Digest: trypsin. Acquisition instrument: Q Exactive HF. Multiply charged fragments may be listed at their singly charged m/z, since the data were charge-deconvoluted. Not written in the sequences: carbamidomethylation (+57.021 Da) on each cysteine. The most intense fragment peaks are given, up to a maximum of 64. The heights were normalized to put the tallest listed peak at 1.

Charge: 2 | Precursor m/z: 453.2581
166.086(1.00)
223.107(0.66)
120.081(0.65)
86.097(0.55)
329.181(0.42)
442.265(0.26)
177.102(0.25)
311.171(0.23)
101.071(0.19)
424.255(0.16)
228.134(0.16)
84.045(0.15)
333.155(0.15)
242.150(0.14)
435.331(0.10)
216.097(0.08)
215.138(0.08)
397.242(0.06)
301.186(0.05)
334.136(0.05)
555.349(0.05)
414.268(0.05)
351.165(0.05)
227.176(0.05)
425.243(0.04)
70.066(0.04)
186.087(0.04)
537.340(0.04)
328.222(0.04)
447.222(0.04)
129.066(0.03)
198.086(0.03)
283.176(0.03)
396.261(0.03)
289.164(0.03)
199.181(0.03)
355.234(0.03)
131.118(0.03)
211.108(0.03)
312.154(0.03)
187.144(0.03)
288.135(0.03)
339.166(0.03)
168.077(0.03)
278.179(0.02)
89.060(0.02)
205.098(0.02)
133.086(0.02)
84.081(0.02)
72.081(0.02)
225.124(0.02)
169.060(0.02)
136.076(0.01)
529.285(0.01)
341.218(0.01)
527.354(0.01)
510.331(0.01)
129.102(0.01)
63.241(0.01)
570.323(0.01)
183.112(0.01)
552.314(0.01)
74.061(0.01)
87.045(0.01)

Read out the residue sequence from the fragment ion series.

With a charge of 2+, the precursor at m/z 453.2581 amounts to 904.502 Da as a neutral molecule.

In the y series, reading runs from the C-terminus and begins at water plus a proton (19.018):
y1 166.086: +147.068 = F
y2 223.107: +57.021 = G
y3 351.165: +128.058 = Q
From the end of the y ladder to the whole peptide (MH+): 554.34 = an open gap

b fragments, read from the N-terminus, starting with one proton (1.007):
b2 228.134: +227.127 = a gap that fits A + R, or L/I + N, or Q + V (order open)
b3 329.181: +101.047 = T
b4 442.265: +113.084 = L/I
b5 555.349: +113.084 = L/I
Gap from the last b ion to MH+ - H2O: 332.15 = an open gap

Partial sequence: (227.127 Da)TLLQGF. L stands for leucine or isoleucine, which have the same mass.

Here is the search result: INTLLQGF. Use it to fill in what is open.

IN weighs 227.127, for the gap of 227.127.
Total: 904.502 Da calculated, 904.502 Da from the precursor.

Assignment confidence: confident, 99%
Marked peaks: {"imm T": 74.061, "imm Q-NH3": 84.045, "imm L/I": 86.097, "imm Q": 101.071, "imm F": 120.081, "y1": 166.086, "int. QG": 186.087, "int. TL-CO": 187.144, "int. NT-H2O": 198.086, "int. LL-CO": 199.181, "y2-H2O": 205.098, "b2-NH3": 211.108, "int. TL": 215.138, "int. NT": 216.097, "y2": 223.107, "int. LL": 227.176, "b2": 228.134, "int. LQ": 242.150, "a3": 301.186, "b3-H2O": 311.171, "b3-NH3": 312.154, "int. TLL": 328.222, "b3": 329.181, "y3-H2O": 333.155, "y3-NH3": 334.136, "y3": 351.165, "int. LLQ": 355.234, "a4": 414.268, "b4-H2O": 424.255, "b4-NH3": 425.243, "b4": 442.265, "y4-NH3": 447.222, "a5": 527.354, "b5-H2O": 537.340, "b5": 555.349}